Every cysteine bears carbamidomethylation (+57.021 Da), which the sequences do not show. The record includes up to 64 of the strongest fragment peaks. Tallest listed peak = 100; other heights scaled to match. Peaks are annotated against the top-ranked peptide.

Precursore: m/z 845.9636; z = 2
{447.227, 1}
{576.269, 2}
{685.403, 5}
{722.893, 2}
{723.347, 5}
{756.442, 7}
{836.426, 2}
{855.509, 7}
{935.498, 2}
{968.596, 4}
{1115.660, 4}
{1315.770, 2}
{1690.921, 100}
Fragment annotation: y6 685.403; y7 756.442; y8 855.509; y9 968.596; y10 1115.660; y13²⁺ 722.893; b4 447.227; b5 576.269; b6 723.347; b7 836.426; b8 935.498; prec 1690.921
Candidates, best first: {"FVEAEFIVAPIRGDK": "very strong, 99%"}
PTMs: none
Calculated monoisotopic mass: 1689.9090 Da
Share of listed intensity explained: 99%
Bond coverage: 7 of 14

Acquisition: Organism of origin: Phytophthora nicotianae. Recorded for this sample: material: zoospore flagella membrane fraction; time: zoospore stage; medium: V8 liquid medium, then 2% water agar for 7 days, zoospores released in water; extract: membrane-enriched (Mem-PER), SDS-PAGE gel band in-gel tryptic digest. Enzyme used for proteolysis: trypsin. Acquisition was done on timsTOF Pro.